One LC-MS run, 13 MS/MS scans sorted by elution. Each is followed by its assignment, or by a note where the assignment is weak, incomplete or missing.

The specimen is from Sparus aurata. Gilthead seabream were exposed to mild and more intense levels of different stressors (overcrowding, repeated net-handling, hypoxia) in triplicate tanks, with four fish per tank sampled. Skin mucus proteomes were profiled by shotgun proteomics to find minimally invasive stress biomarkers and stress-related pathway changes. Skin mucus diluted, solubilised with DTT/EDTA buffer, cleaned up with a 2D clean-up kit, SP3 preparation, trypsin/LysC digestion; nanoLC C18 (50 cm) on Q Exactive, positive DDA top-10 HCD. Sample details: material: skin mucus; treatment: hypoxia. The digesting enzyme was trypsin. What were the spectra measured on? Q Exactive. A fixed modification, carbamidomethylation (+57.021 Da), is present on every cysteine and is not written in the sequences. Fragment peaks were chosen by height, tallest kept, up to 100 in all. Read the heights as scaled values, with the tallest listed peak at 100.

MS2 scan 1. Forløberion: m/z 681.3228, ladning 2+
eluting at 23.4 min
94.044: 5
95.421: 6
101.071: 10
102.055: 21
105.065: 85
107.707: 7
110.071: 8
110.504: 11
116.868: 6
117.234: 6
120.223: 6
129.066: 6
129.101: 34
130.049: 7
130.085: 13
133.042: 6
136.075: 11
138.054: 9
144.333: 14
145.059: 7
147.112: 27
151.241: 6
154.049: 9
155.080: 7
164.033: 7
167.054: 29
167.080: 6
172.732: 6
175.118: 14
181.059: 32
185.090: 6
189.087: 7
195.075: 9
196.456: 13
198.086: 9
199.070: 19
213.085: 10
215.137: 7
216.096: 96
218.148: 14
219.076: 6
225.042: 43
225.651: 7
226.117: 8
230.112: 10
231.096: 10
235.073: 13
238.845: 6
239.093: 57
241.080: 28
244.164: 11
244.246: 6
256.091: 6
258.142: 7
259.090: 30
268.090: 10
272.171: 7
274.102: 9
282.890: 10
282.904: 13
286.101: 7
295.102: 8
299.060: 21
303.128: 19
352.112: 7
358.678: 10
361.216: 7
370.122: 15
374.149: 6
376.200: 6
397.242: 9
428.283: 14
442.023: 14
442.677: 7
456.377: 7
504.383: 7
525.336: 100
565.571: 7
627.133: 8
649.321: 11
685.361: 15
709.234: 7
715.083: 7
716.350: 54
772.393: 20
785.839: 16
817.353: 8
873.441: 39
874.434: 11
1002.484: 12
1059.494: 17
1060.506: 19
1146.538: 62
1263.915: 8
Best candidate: SQSGETSCPPLAK - 99%
Fragment annotation: 147.112: y1; 218.148: y2; 428.283: y4; 525.336: y5; 685.361: y6; 772.393: y7; 873.441: y8; 1002.484: y9; 1146.538: y11; 216.096: b2; 303.128: b3; 129.101: y1-H2O; 130.085: y1-NH3; 198.086: b2-H2O; 199.070: b2-NH3; 286.101: b3-NH3; 256.091: int. SGE-H2O; 274.102: int. SGE; 101.071: imm(Q); 102.055: imm(E); 133.042: imm(C(cam))

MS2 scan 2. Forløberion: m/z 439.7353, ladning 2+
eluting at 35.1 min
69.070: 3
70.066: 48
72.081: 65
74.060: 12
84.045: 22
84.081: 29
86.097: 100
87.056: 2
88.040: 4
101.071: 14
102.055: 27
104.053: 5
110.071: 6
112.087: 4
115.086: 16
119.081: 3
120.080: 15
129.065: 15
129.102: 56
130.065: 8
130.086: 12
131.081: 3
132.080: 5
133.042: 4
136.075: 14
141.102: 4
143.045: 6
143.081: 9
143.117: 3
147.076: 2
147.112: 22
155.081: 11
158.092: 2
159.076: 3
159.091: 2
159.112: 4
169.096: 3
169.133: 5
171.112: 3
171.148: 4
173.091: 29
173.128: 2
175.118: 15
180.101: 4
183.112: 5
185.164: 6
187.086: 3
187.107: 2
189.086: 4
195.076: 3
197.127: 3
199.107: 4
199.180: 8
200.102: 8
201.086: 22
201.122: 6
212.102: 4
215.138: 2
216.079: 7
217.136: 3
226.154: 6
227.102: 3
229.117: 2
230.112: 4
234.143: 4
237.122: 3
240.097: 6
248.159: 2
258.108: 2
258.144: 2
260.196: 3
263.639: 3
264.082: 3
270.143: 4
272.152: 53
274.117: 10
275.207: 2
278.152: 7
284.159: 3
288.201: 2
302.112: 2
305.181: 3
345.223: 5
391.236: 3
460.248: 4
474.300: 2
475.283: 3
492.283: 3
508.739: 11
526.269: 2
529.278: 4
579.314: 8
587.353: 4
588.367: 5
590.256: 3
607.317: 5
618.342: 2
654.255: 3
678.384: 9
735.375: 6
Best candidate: AEVSTLMK - 99%
Fragment annotation: 147.112: y1; 278.152: y2; 391.236: y3; 492.283: y4; 579.314: y5; 678.384: y6; 201.086: b2; 129.102: y1-H2O; 130.086: y1-NH3; 173.091: a2; 72.081: imm(V); 74.060: imm(T); 84.045: imm(E-H2O); 84.081: imm(K-NH3); 86.097: imm(L/I); 102.055: imm(E); 104.053: imm(M)

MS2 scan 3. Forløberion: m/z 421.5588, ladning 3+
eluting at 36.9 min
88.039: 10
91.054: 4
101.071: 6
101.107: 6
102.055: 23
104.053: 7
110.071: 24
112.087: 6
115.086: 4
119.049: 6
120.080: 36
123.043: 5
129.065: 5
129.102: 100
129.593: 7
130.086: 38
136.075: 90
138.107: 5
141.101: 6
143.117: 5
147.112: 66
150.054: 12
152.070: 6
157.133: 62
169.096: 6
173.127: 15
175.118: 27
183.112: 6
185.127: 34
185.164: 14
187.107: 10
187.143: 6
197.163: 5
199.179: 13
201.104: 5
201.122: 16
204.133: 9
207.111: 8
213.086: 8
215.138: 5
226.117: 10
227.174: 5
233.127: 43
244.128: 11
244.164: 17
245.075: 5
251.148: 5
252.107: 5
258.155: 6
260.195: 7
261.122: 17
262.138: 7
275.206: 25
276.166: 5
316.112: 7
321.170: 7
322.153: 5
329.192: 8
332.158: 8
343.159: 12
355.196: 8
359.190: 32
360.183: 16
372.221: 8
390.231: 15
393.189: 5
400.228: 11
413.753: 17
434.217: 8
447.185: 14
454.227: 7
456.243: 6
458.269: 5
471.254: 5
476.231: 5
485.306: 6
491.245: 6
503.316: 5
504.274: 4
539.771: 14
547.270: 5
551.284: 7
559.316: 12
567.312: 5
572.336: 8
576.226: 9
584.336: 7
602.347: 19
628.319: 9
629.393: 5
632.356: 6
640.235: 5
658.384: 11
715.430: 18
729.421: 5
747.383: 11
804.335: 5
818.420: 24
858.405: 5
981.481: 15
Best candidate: LAPYADEIDKK - 99%
Fragment annotation: 147.112: y1; 275.206: y2; 138.107: y2 2+; 390.231: y3; 503.316: y4; 632.356: y5; 747.383: y6; 818.420: y7; 981.481: y8; 491.245: y8 2+; 539.771: y9 2+; 360.183: y9 3+; 185.127: b2; 129.102: y1-H2O; 130.086: y1-NH3; 129.593: y2-NH3 2+; 372.221: y3-H2O; 187.107: y3-NH3 2+; 485.306: y4-H2O; 157.133: a2; 316.112: int. ADE; 332.158: int. APY; 447.185: int. PYAD; 576.226: int. PYADE; 88.039: imm(D); 101.107: imm(K); 102.055: imm(E); 136.075: imm(Y)

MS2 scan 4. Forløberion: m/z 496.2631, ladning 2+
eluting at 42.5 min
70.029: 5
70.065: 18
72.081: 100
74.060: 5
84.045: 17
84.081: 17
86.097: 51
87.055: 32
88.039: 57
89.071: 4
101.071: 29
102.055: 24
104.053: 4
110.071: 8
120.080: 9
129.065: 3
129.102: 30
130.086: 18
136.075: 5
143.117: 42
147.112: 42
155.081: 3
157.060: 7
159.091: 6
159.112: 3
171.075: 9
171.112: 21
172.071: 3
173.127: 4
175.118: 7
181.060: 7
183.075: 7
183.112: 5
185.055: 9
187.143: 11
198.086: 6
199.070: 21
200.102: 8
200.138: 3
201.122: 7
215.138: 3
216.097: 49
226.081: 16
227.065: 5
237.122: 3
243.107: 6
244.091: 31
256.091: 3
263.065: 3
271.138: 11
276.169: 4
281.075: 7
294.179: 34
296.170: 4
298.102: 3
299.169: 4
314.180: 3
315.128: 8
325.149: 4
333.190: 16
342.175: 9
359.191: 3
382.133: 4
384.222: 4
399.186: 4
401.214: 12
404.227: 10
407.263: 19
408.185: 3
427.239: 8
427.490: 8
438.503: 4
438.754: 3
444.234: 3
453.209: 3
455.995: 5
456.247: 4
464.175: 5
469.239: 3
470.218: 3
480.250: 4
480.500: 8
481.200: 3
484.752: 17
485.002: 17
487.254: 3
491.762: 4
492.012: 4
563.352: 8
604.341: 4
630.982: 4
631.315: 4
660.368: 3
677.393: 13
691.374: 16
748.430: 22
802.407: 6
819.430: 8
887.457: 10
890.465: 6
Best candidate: NEANGVIFK - 99%
Fragment annotation: 147.112: y1; 294.179: y2; 407.263: y3; 563.352: y5; 677.393: y6; 748.430: y7; 244.091: b2; 315.128: b3; 129.102: y1-H2O; 130.086: y1-NH3; 276.169: y2-H2O; 660.368: y6-NH3; 226.081: b2-H2O; 227.065: b2-NH3; 298.102: b3-NH3; 87.055: a1; 216.097: a2; 487.254: precursor-H2O 2+; 172.071: int. NG; 243.107: int. ANG; 271.138: int. NGV; 342.175: int. ANGV; 384.222: int. NGVI; 72.081: imm(V); 84.045: imm(E-H2O); 84.081: imm(K-NH3); 86.097: imm(L/I); 102.055: imm(E); 120.080: imm(F)
Further peaks fit a co-eluting peptide: VAQSSLAWK (2+), giving 171.112: b2; 299.169: b3; 333.190: y2; 404.227: y3; 604.341: y5; 691.374: y6; 819.430: y7; 890.465: y8

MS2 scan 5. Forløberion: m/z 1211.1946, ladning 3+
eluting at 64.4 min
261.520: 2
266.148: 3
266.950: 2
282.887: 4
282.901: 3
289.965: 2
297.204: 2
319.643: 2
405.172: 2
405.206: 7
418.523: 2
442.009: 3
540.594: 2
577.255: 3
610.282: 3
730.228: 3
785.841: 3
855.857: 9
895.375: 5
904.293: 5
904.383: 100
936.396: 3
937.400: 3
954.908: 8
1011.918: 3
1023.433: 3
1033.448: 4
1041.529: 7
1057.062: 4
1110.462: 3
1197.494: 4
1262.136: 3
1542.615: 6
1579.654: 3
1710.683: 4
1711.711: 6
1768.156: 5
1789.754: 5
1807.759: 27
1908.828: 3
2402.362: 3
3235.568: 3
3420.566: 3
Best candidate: VTDGSSVTGGGDTTSAGSWTPPAGGGSSSSSGSNTGDTER - 90%
Fragment annotation: 405.206: y3; 577.255: y5; 936.396: y9; 1023.433: y10; 1110.462: y11; 1197.494: y12; 1542.615: y17; 855.857: y19 2+; 1807.759: y20; 904.383: y20 2+; 1908.828: y21; 954.908: y21 2+; 1033.448: b12; 1789.754: y20-H2O; 895.375: y20-H2O 2+; 266.148: int. PPA; 937.400: y9 isotope

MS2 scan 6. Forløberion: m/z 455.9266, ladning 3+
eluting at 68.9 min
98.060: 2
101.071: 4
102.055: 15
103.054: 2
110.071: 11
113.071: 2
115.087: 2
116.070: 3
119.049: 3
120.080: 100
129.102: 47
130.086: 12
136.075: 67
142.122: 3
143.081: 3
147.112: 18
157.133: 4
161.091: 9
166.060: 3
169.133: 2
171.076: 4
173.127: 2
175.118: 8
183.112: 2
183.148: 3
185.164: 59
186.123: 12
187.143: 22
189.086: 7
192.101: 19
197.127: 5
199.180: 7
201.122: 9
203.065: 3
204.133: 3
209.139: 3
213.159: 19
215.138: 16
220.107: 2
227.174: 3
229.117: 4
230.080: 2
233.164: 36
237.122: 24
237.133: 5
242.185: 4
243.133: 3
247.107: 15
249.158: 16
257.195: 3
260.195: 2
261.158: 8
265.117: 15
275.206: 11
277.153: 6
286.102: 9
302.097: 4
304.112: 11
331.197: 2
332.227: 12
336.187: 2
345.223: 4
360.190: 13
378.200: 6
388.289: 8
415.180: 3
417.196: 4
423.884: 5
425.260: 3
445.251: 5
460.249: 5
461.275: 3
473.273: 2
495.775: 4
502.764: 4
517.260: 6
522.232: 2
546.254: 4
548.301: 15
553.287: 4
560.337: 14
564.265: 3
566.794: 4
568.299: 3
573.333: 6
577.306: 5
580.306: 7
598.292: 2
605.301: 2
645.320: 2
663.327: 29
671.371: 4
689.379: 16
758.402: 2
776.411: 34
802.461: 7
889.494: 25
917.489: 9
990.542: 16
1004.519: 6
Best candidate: VLYTLLDSEGKK - 99%
Fragment annotation: 147.112: y1; 275.206: y2; 332.227: y3; 548.301: y5; 663.327: y6; 776.411: y7; 889.494: y8; 445.251: y8 2+; 990.542: y9; 495.775: y9 2+; 577.306: y10 2+; 213.159: b2; 129.102: y1-H2O; 130.086: y1-NH3; 257.195: y2-H2O; 645.320: y6-H2O; 758.402: y7-H2O; 568.299: y10-H2O 2+; 185.164: a2; 360.190: int. LYT-H2O; 378.200: int. LYT; 102.055: imm(E); 136.075: imm(Y)
Further peaks fit a co-eluting peptide: FLTSDIEGDIKK (3+), giving 261.158: b2; 388.289: y3; 560.337: y5; 564.265: b5; 689.379: y6; 802.461: y7; 917.489: y8; 1004.519: y9

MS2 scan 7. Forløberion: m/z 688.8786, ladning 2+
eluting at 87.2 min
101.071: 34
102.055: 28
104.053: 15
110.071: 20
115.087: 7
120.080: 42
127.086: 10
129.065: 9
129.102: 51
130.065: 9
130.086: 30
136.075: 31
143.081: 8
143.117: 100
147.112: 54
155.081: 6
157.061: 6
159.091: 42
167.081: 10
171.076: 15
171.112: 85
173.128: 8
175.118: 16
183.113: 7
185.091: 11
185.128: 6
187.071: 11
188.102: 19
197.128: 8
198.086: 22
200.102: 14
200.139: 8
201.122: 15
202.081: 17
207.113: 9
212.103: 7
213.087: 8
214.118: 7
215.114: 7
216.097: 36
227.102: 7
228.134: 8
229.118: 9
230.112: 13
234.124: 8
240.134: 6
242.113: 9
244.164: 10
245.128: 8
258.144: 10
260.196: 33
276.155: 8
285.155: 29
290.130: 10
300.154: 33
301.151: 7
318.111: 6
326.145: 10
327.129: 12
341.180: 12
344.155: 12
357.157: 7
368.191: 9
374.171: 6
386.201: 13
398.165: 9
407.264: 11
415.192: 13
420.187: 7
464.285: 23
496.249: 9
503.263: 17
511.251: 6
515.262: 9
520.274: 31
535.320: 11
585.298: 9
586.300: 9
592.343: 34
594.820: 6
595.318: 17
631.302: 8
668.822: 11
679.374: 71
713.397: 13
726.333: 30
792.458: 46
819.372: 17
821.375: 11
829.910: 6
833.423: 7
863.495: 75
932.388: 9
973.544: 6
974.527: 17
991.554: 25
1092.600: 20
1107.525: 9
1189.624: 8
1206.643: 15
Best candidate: AVNTQALSGAGFLK - 99%
Fragment annotation: 147.112: y1; 260.196: y2; 407.264: y3; 464.285: y4; 535.320: y5; 592.343: y6; 679.374: y7; 792.458: y8; 863.495: y9; 991.554: y10; 1092.600: y11; 1206.643: y12; 171.112: b2; 285.155: b3; 386.201: b4; 585.298: b6; 129.102: y1-H2O; 130.086: y1-NH3; 973.544: y10-H2O; 974.527: y10-NH3; 1189.624: y12-NH3; 594.820: y12-H2O 2+; 595.318: y12-NH3 2+; 368.191: b4-H2O; 496.249: b5-H2O; 143.117: a2; 129.065: int. GA; 173.128: int. LS-CO; 183.113: int. LS-H2O; 185.128: int. AL; 188.102: int. NT-CO; 198.086: int. NT-H2O; 200.102: int. QA; 201.122: int. LS; 212.103: int. TQ-H2O; 214.118: int. VN; 216.097: int. NT; 230.112: int. TQ; 240.134: int. LSG-H2O; 258.144: int. LSG; 301.151: int. TQA; 326.145: int. NTQ-H2O; 344.155: int. NTQ; 415.192: int. NTQA; 101.071: imm(Q); 120.080: imm(F)

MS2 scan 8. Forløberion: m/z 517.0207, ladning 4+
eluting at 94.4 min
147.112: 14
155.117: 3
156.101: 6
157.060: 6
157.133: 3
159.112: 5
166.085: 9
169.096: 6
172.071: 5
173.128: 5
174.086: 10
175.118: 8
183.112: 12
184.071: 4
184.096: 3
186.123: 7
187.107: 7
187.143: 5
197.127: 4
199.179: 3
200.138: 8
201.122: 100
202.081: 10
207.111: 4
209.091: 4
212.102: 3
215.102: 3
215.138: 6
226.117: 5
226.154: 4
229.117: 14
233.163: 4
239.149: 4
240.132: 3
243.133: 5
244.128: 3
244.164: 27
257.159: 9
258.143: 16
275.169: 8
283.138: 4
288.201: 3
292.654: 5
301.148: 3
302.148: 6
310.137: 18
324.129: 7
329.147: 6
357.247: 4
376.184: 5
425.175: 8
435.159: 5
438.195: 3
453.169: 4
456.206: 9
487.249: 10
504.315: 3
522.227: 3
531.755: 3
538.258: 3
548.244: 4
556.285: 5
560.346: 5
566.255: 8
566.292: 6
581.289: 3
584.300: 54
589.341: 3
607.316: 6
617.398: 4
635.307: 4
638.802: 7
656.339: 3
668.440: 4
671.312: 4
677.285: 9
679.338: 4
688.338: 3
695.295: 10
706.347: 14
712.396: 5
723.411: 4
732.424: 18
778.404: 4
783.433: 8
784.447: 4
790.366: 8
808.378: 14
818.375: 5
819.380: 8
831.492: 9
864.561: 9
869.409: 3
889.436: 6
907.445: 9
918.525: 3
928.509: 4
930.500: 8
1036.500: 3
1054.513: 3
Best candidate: DLEGEHIEIVFAKPPDQK - 99%
Fragment annotation: 147.112: y1; 275.169: y2; 487.249: y4; 244.128: y4 2+; 584.300: y5; 292.654: y5 2+; 712.396: y6; 783.433: y7; 930.500: y8; 229.117: b2; 257.159: y2-H2O; 258.143: y2-NH3; 566.292: y5-H2O; 201.122: a2; 310.137: int. PPD; 324.129: int. GEH; 438.195: int. PPDQ; 453.169: int. EGEH
Further peaks fit a co-eluting peptide: THADPIAYF (2+), giving 166.085: y1; 329.147: y2; 425.175: b4; 522.227: b5; 635.307: b6; 706.347: b7; 869.409: b8

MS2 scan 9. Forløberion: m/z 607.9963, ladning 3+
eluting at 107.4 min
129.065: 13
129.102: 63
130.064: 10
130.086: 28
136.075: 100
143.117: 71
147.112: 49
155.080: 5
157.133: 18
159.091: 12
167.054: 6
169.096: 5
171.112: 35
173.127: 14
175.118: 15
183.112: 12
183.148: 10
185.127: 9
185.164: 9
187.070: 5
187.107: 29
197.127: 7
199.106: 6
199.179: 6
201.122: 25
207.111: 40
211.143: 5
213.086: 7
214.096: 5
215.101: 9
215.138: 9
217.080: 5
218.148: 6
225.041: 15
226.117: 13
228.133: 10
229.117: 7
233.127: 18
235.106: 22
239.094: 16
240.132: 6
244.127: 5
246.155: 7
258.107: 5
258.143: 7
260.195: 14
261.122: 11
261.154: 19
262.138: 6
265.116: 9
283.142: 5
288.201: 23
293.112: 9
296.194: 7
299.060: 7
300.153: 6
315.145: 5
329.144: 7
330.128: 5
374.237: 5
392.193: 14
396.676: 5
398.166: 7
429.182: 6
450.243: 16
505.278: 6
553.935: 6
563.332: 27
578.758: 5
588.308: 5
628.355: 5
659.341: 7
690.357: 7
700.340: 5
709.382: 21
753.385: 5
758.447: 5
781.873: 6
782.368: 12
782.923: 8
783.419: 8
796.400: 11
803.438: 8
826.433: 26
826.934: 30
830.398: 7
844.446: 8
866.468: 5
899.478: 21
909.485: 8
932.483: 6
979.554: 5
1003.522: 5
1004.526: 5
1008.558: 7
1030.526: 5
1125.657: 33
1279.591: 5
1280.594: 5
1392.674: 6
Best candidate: AVSFYEPQLREEILK - 90%
Fragment annotation: 147.112: y1; 260.195: y2; 1125.657: y9; 563.332: y9 2+; 709.382: y11 2+; 782.923: y12 2+; 826.433: y13 2+; 171.112: b2; 258.143: b3; 129.102: y1-H2O; 130.086: y1-NH3; 240.132: b3-H2O; 143.117: a2; 398.166: int. SFY; 753.385: int. PQLREE; 136.075: imm(Y); 783.419: y12 2+ isotope; 826.934: y13 2+ isotope

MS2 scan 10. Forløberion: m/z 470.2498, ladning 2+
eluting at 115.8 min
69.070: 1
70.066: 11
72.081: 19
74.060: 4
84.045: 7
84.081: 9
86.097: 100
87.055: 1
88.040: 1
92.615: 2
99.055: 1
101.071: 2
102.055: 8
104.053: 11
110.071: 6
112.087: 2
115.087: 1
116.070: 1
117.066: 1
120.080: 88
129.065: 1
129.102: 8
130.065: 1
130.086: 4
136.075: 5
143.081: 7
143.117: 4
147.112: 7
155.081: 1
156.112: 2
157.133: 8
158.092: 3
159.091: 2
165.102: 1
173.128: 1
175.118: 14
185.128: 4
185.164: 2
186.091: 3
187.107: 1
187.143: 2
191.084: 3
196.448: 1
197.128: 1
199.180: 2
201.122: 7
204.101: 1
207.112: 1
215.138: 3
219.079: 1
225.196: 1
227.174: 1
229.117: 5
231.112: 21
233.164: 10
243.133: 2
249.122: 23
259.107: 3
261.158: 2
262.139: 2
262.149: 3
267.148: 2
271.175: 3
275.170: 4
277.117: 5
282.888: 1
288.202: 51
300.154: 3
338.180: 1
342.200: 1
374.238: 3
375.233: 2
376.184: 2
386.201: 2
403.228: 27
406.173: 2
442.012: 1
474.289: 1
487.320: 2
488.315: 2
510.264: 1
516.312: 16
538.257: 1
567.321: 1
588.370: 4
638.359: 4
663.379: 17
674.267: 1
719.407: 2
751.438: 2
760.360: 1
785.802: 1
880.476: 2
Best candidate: EFFIDLR - 99%
Fragment annotation: 175.118: y1; 288.202: y2; 403.228: y3; 516.312: y4; 663.379: y5; 277.117: b2; 158.092: y1-NH3; 271.175: y2-NH3; 386.201: y3-NH3; 259.107: b2-H2O; 406.173: b3-H2O; 102.055: a1; 249.122: a2; 201.122: int. ID-CO; 229.117: int. ID; 233.164: int. FI-CO; 261.158: int. FI; 342.200: int. IDL; 376.184: int. FID; 84.045: imm(E-H2O); 86.097: imm(L/I); 88.040: imm(D); 112.087: imm(R-NH3); 120.080: imm(F)

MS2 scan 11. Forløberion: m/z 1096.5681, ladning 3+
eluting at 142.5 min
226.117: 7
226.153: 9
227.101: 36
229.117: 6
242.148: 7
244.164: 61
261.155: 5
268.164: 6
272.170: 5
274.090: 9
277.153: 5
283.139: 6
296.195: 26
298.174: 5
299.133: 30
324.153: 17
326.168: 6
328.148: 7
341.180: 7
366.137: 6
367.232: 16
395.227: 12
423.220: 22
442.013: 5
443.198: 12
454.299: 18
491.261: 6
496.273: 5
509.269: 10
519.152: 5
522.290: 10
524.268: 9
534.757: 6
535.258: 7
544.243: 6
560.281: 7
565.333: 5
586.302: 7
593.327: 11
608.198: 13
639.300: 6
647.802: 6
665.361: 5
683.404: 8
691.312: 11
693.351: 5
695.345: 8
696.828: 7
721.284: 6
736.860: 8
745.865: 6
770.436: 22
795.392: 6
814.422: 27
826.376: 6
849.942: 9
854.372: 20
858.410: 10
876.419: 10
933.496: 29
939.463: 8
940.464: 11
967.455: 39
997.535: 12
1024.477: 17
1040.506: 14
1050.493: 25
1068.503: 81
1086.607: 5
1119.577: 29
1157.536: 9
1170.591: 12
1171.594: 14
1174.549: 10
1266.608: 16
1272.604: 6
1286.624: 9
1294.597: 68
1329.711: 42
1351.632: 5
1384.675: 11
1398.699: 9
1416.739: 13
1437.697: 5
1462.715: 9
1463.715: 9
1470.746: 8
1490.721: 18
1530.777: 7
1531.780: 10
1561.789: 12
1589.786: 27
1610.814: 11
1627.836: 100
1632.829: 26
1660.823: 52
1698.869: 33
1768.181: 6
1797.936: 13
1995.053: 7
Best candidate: GRNDTFYLTPEPVVAPNSPIWYSTQPIPK - 99%
Fragment annotation: 244.164: y2; 454.299: y4; 683.404: y6; 770.436: y7; 933.496: y8; 1119.577: y9; 1329.711: y11; 665.361: y11 2+; 1416.739: y12; 1530.777: y13; 1627.836: y14; 814.422: y14 2+; 1698.869: y15; 849.942: y15 2+; 1797.936: y16; 997.535: y18 2+; 443.198: b4; 544.243: b5; 691.312: b6; 854.372: b7; 967.455: b8; 1068.503: b9; 534.757: b9 2+; 1294.597: b11; 647.802: b11 2+; 1490.721: b13; 745.865: b13 2+; 1589.786: b14; 795.392: b14 2+; 1660.823: b15; 226.153: y2-H2O; 565.333: y5-NH3; 1610.814: y14-NH3; 1050.493: b9-H2O; 736.860: b13-H2O 2+; 826.376: a7; 939.463: a8; 1040.506: a9; 1266.608: a11; 1462.715: a13; 1561.789: a14; 1632.829: a15; 226.117: int. QP; 227.101: int. PE; 268.164: int. VAP; 277.153: int. YL; 283.139: int. APN; 296.195: int. PVV; 298.174: int. SPI; 299.133: int. PNS; 324.153: int. PEP; 326.168: int. EPV; 328.148: int. TPE; 367.232: int. PVVA; 423.220: int. PEPV; 509.269: int. PNSPI; 522.290: int. PEPVV; 560.281: int. PIWY; 593.327: int. PEPVVA; 695.345: int. PNSPIW; 535.258: b9 2+ isotope; 1463.715: a13 isotope; 1531.780: y13 isotope

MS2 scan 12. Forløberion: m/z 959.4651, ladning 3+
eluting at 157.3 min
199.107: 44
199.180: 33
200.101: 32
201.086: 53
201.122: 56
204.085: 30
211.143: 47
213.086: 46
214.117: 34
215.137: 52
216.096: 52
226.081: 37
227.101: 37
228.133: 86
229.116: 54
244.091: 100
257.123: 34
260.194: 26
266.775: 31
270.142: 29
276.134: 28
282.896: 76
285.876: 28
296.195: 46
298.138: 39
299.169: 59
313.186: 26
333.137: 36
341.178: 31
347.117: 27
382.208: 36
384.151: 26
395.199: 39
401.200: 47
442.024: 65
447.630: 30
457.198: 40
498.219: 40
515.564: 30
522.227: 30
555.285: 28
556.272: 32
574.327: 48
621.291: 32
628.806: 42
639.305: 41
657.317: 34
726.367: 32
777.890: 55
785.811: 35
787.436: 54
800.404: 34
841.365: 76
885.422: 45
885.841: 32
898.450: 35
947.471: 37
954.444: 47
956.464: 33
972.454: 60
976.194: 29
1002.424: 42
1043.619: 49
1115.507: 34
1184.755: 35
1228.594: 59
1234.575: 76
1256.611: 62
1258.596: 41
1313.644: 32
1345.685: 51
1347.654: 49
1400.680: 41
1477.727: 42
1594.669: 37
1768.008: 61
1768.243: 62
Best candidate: EGAQATVDSLVNALNAAGFSQIADSLNEA - 60%
Fragment annotation: 333.137: y3; 457.198: b5; 657.317: b7; 972.454: b10; 1256.611: b13; 201.086: y2-H2O; 1234.575: y12-NH3; 639.305: b7-H2O; 841.365: b9-H2O; 954.444: b10-H2O

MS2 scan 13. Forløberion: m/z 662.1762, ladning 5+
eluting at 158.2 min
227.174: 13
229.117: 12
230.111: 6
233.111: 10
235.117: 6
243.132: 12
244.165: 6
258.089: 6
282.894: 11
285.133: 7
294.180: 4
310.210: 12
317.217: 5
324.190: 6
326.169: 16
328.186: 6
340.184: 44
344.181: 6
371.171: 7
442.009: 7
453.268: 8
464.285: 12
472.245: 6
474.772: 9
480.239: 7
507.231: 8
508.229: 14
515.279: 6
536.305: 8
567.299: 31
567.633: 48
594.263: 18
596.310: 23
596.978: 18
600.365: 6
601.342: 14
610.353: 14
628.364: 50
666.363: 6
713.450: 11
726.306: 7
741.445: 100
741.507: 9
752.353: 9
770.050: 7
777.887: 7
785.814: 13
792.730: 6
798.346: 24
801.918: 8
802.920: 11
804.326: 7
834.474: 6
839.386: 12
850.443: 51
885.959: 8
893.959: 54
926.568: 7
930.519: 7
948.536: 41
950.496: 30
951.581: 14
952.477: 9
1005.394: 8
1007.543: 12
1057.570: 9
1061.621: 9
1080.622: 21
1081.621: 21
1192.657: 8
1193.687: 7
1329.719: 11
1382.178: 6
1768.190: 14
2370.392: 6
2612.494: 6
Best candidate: KGELSIIPIELTLLSPCLHMLPHLHFGLK - 99%
Fragment annotation: 317.217: y3; 464.285: y4; 601.342: y5; 948.536: y8; 474.772: y8 2+; 1061.621: y9; 1192.657: y10; 1329.719: y11; 801.918: y13 2+; 850.443: y14 2+; 567.299: y14 3+; 893.959: y15 2+; 596.310: y15 3+; 950.496: y16 2+; 1057.570: y18 2+; 515.279: b5; 628.364: b6; 741.445: b7; 951.581: b9; 1080.622: b10; 610.353: b6-H2O; 600.365: a6; 713.450: a7; 227.174: int. II; 235.117: int. PH; 243.132: int. EL; 258.089: int. PC; 285.133: int. HF; 326.169: int. ELT-H2O; 340.184: int. PIE; 344.181: int. ELT; 371.171: int. PCL; 453.268: int. IPIE; 508.229: int. PCLH; 752.353: int. PCLHML; 567.633: y14 3+ isotope; 1081.621: b10 isotope